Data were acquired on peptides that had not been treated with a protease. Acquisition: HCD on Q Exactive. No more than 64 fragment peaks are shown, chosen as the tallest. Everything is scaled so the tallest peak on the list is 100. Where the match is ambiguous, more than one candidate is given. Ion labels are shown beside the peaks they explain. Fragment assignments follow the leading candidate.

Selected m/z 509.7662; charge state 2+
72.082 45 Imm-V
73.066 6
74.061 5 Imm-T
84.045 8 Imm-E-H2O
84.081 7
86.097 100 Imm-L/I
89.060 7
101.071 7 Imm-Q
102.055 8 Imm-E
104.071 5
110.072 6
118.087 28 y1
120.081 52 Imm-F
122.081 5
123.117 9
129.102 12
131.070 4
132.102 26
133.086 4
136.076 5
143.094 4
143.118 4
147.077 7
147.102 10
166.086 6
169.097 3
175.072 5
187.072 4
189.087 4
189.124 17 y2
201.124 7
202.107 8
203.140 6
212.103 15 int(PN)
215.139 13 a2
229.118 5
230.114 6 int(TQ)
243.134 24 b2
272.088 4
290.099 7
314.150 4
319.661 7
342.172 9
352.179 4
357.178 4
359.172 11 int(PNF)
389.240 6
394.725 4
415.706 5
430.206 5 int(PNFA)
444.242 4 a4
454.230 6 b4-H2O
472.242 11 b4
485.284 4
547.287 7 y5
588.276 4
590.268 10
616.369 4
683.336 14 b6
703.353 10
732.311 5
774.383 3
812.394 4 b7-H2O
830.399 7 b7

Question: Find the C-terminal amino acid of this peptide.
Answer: It is valine (V).

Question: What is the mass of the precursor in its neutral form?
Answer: The expression (m/z − 1.00728) × 2 evaluates to 1017.518 Da.

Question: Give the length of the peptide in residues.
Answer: Length: 9 residues.

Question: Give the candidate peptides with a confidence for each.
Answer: IETQPNFAV, probability 98%

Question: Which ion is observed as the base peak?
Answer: The peak at m/z 86.097 is the ion Imm-L/I, which here means the immonium ion of leucine or isoleucine.

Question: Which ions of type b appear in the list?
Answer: b2, b4, b6 and b7.

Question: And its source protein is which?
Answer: UDP-N-acetylglucosamine--peptide N-acetylglucosaminyltransferase 110 kDa subunit (OGT, O15294), residues 184 to 192.

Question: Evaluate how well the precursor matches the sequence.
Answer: A theoretical m/z of 509.7638 puts the error at +4.6 ppm.